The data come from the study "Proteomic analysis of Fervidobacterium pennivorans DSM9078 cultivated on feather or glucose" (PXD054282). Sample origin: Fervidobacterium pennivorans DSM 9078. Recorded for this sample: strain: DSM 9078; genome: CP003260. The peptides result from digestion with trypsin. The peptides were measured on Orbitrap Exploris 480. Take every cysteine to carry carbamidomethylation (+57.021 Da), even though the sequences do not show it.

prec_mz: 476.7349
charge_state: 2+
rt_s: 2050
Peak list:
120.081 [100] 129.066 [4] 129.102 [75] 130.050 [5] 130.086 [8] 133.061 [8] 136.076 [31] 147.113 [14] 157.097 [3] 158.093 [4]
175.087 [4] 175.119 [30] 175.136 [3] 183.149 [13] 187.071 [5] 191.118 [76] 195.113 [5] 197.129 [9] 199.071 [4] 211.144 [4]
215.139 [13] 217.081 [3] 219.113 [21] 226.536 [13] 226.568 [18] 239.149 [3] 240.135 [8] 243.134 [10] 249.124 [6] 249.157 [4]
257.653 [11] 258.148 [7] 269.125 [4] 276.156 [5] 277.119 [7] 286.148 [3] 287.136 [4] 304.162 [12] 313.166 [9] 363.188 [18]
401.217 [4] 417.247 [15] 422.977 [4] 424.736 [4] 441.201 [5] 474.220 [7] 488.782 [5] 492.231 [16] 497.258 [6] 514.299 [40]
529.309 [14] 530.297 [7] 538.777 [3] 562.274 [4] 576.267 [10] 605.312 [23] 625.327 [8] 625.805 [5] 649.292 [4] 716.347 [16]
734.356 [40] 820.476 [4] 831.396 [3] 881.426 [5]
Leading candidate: AFEIESEK
Match probability: 99%
Other candidates: none
Modified residues: none | Monoisotopic mass: 951.4549 Da | Precursor error: +0.3 ppm | Intensity explained: 57% | Cleavages seen: 7 of 7 | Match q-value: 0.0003 | Protein: Diguanylate cyclase (GGDEF) domain-containing protein (Ferpe_0785, H9UBK9) | Protein positions: 763-770 | Observed mass: 951.455 Da
Fragment annotation: Imm-F 120.081 | a2 191.118 | y1-H2O 129.102 | y6 734.356 | y5 605.312 | b2 219.113 | y3 363.188 | y6-H2O 716.347 | y4 492.231 | y1 147.113 | int. EI-CO 215.139 | int. EI 243.134 | y1-NH3 130.086 | y2-H2O 258.148 | y4-H2O 474.220 | int. FE 277.119 | int. FE-CO 249.124 | y7 881.426 | y2 276.156 | int. ES-H2O 199.071 | int. ES 217.081